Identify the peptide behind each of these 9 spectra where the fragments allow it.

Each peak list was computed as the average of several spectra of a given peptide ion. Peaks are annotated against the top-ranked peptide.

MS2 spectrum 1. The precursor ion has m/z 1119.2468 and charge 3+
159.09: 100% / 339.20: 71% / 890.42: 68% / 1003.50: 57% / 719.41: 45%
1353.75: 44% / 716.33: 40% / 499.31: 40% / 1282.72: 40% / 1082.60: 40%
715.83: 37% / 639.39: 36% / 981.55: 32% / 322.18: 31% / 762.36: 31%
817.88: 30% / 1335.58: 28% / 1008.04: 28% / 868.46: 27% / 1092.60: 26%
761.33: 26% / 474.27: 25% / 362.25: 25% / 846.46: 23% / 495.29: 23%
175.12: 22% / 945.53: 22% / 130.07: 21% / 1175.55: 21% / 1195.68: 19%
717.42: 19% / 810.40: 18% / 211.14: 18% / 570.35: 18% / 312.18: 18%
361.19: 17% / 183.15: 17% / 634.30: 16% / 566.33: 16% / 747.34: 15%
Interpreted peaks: [(159.09, "W immonium"), (175.12, "y1"), (312.18, "y2"), (361.19, "b2"), (474.27, "b3"), (634.30, "b4"), (639.39, "y5"), (762.36, "b5"), (868.46, "y7"), (890.42, "b7"), (981.55, "y8"), (1003.50, "b8"), (1082.60, "y9"), (1175.55, "b10"), (1195.68, "y10"), (1282.72, "y11"), (1335.58, "b11"), (1353.75, "y12")]
Suggested sequence: (itraq4)-TDIC(cam)QGALGDC(cam)WLLAAIASLTLNDTLLHR
Estimated probability: 0.99
Formula: C143[13C]3H239N40[15N]O45S2
Monoisotopic mass: 3354.7186 Da

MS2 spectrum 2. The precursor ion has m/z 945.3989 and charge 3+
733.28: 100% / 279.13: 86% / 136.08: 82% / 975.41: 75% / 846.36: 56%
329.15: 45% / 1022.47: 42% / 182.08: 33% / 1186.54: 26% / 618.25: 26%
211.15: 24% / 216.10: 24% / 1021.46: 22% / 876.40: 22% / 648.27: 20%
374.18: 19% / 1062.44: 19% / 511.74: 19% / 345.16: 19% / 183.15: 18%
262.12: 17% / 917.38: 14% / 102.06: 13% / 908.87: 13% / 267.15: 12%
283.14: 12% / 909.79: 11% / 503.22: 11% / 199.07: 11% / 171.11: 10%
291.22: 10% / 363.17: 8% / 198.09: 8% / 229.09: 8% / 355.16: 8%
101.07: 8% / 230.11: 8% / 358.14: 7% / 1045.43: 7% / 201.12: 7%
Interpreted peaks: [(101.07, "Q immonium"), (102.06, "E immonium"), (136.08, "Y immonium"), (182.08, "y1"), (198.09, "internal NT-H2O"), (216.10, "internal NT"), (229.09, "internal NN"), (230.11, "internal TQ"), (262.12, "internal FN"), (329.15, "y2"), (345.16, "internal FNT-H2O"), (358.14, "internal NNE"), (363.17, "internal FNT"), (374.18, "b2"), (503.22, "b3"), (618.25, "b4"), (733.28, "b5"), (846.36, "b6"), (975.41, "b7"), (1062.44, "b8"), (1186.54, "y9")]
Suggested sequence: (itraq4)-NDEDDLESTQNNENAYFNTFFY
Estimated probability: 0.90
Formula: C121[13C]3H168N29[15N]O47
Monoisotopic mass: 2833.1749 Da

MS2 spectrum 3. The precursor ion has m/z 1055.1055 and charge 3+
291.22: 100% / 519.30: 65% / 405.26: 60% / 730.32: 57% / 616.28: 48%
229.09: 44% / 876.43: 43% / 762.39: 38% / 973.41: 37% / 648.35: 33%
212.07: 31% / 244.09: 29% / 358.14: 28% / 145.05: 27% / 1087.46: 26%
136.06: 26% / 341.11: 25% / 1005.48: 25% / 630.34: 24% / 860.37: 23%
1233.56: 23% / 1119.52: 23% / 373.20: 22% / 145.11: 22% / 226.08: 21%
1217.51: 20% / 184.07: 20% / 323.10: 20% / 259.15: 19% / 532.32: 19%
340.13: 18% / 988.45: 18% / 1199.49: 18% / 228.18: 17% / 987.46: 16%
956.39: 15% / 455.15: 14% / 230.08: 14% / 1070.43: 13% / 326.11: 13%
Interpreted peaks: [(145.11, "intact tag"), (226.08, "internal NE-H2O"), (229.09, "internal NN"), (244.09, "internal NE"), (259.15, "b1"), (291.22, "y1"), (340.13, "internal NEN-H2O"), (358.14, "internal NEN"), (373.20, "b2"), (405.26, "y2"), (519.30, "y3"), (616.28, "b4"), (630.34, "y4-H2O"), (648.35, "y4"), (730.32, "b5"), (762.39, "y5"), (860.37, "y13++"), (876.43, "y6"), (956.39, "b7-NH3"), (973.41, "b7"), (987.46, "y7-H2O"), (988.45, "y7-NH3"), (1005.48, "y7"), (1070.43, "b8-NH3"), (1087.46, "b8"), (1119.52, "y8"), (1233.56, "y9")]
Suggested sequence: (itraq4)-NNENNENNENNENNENNENNENNK(itraq4)
Estimated probability: 0.99
Formula: C113[13C]6H183N43[15N]2O57
Monoisotopic mass: 3162.2946 Da

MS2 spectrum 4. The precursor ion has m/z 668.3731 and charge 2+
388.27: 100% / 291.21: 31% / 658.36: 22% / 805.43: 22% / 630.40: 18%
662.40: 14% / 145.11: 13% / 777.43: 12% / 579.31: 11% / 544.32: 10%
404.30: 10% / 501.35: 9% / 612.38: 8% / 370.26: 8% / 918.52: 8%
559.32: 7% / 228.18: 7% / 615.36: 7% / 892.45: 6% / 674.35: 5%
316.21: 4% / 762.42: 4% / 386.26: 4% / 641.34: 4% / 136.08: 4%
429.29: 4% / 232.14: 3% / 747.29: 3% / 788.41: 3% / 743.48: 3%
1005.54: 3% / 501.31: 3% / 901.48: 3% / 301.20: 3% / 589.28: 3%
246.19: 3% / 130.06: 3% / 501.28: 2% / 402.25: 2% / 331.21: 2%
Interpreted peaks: [(145.11, "intact tag"), (232.14, "b1"), (331.21, "b2"), (559.32, "b4"), (662.40, "y5"), (674.35, "b5"), (777.43, "y6"), (892.45, "y7"), (901.48, "b7"), (1005.54, "y8")]
Suggested sequence: (itraq4)-SVIDDLNFLR
Estimated probability: 0.90
Formula: C57[13C]3H98N15[15N]O18
Monoisotopic mass: 1334.7316 Da

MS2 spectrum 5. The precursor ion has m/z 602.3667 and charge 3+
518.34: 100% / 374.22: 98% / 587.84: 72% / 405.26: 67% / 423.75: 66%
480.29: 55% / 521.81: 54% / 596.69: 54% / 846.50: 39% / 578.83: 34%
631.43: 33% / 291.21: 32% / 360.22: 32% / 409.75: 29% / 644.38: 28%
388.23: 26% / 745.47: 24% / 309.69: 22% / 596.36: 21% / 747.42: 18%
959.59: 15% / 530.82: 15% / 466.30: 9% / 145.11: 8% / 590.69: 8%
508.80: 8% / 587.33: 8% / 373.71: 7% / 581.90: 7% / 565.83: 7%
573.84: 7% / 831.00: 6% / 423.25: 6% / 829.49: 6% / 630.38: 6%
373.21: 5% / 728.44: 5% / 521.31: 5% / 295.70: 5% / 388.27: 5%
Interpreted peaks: [(145.11, "intact tag"), (291.21, "y1"), (309.69, "b3++"), (374.22, "b4++"), (388.23, "y2-NH3"), (405.26, "y2"), (423.75, "b5++"), (480.29, "b6++"), (518.34, "y3"), (521.81, "b7-H2O++"), (530.82, "b7++"), (578.83, "b8-H2O++"), (587.84, "b8++"), (596.36, "prec-H2O+++"), (596.69, "prec-NH3+++"), (631.43, "y4"), (644.38, "b9++"), (728.44, "y5-NH3"), (745.47, "y5"), (747.42, "b4")]
Suggested sequence: (itraq4)-SK(itraq4)NEVLTNLLNK(itraq4)
Estimated probability: 0.99
Formula: C71[13C]9H141N20[15N]3O23
Monoisotopic mass: 1804.0784 Da

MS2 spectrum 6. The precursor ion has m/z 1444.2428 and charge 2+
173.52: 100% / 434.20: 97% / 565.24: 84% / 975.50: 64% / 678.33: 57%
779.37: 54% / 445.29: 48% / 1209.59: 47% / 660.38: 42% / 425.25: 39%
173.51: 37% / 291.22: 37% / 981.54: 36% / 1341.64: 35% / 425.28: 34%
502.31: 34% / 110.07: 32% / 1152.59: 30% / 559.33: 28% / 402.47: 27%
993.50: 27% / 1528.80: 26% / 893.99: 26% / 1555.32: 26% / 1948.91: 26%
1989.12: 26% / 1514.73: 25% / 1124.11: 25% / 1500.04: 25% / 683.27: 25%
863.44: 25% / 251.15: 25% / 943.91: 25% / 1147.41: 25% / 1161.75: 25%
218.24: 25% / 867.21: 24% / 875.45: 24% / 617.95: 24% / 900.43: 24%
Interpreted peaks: [(291.22, "y1"), (434.20, "b3"), (445.29, "y3"), (502.31, "y4"), (559.33, "y5"), (565.24, "b4"), (660.38, "y6"), (678.33, "b5"), (779.37, "b6"), (975.50, "b8-H2O"), (981.54, "y9"), (993.50, "b8"), (1152.59, "y12"), (1209.59, "y13")]
Suggested sequence: (itraq4)-SSDMITLTVLQTLMGGGGSFSTGGPGK(itraq4)
Estimated probability: 0.99
Formula: C118[13C]6H207N31[15N]2O41S2
Monoisotopic mass: 2886.4711 Da

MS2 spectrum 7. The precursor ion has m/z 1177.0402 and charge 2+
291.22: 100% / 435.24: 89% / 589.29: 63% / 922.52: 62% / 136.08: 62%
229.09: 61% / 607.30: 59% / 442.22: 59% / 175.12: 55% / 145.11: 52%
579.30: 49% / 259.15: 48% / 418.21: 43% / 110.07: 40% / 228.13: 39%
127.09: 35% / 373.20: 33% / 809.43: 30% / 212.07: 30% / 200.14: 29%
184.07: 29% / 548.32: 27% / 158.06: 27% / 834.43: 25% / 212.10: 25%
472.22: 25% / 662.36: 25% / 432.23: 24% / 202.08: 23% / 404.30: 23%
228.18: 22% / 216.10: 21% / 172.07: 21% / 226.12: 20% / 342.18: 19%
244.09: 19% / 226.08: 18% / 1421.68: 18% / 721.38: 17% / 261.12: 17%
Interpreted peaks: [(136.08, "Y immonium"), (145.11, "intact tag"), (175.12, "y1"), (184.07, "internal NS-H2O"), (200.14, "internal LN-CO"), (202.08, "internal NS"), (228.13, "internal LN"), (229.09, "internal NN"), (259.15, "b1"), (261.12, "internal PY"), (373.20, "b2"), (418.21, "y3-NH3"), (432.23, "a3"), (435.24, "y3"), (442.22, "b3-H2O"), (548.32, "y4"), (579.30, "a4"), (589.29, "b4-H2O"), (607.30, "b4"), (662.36, "y5"), (809.43, "y6"), (834.43, "b6"), (922.52, "y7"), (1421.68, "y12-H3PO4")]
Suggested sequence: (itraq4)-NNSFLNSNNS(ph)DIFNLPYR
Estimated probability: 0.50
Lower-ranked matches: (itraq4)-NNSFLNS(ph)NNSDIFNLPYR (confidence 0.45)

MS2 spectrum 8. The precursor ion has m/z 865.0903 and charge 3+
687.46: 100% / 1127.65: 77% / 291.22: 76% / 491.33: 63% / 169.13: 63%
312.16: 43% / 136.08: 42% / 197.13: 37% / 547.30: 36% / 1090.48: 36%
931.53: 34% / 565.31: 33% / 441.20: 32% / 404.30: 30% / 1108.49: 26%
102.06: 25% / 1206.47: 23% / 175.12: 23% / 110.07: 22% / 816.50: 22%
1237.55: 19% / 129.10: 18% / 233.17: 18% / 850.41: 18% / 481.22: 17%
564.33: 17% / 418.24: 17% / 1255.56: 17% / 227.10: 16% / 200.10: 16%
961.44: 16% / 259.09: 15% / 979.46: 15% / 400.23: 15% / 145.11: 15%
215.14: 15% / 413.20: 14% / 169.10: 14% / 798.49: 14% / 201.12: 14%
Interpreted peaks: [(102.06, "E immonium"), (145.11, "intact tag"), (169.13, "internal PV-CO"), (197.13, "internal PV"), (201.12, "internal SL"), (227.10, "internal EP"), (259.09, "internal EE"), (291.22, "y1"), (312.16, "internal PVD"), (400.23, "b3-H2O"), (404.30, "y2"), (413.20, "internal EPVS"), (418.24, "b3"), (441.20, "internal PVDE"), (491.33, "y3"), (547.30, "b4-H2O"), (564.33, "y9++"), (565.31, "b4"), (687.46, "y5"), (798.49, "y6-H2O"), (816.50, "y6"), (850.41, "b7-H3PO4"), (931.53, "y7"), (979.46, "b8-H3PO4"), (1108.49, "b9-H3PO4"), (1127.65, "y9"), (1206.47, "b9"), (1255.56, "b10-H3PO4")]
Suggested sequence: (itraq4)-SVSFS(ph)SEEEFIPVDEPVSLK(itraq4)
Estimated probability: 0.60
Lower-ranked matches: (itraq4)-SVSFSS(ph)EEEFIPVDEPVSLK(itraq4) (confidence 0.40)

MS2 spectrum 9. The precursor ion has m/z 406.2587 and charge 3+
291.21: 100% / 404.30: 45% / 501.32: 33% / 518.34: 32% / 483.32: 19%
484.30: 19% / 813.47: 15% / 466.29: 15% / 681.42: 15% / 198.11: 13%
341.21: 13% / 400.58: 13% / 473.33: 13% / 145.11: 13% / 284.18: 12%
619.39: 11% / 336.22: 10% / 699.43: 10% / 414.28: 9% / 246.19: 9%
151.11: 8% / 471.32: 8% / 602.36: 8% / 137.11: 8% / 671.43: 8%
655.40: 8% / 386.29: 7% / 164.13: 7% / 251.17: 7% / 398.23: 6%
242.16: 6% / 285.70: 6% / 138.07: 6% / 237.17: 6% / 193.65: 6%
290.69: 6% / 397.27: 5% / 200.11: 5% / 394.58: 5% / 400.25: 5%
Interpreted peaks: [(145.11, "intact tag"), (151.11, "b1++"), (242.16, "b3-H2O++"), (251.17, "b3++"), (290.69, "b4-H2O++"), (291.21, "y1"), (341.21, "b5-H2O++"), (386.29, "y2-H2O"), (397.27, "b2-NH3"), (398.23, "b6-H2O++"), (400.25, "prec-H2O+++"), (400.58, "prec-NH3+++"), (404.30, "y2"), (473.33, "a3"), (483.32, "b3-H2O"), (484.30, "b3-NH3"), (501.32, "b3"), (518.34, "y3"), (602.36, "y4-NH3"), (619.39, "y4"), (671.43, "a5"), (681.42, "b5-H2O"), (699.43, "b5"), (813.47, "b6")]
Suggested sequence: (itraq4)-RISPTNIK(itraq4)
Estimated probability: 0.99
Formula: C48[13C]6H97N15[15N]2O14
Monoisotopic mass: 1215.7543 Da

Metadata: The sample was taken from Plasmodium falciparum. The experiment used HCD for fragmentation.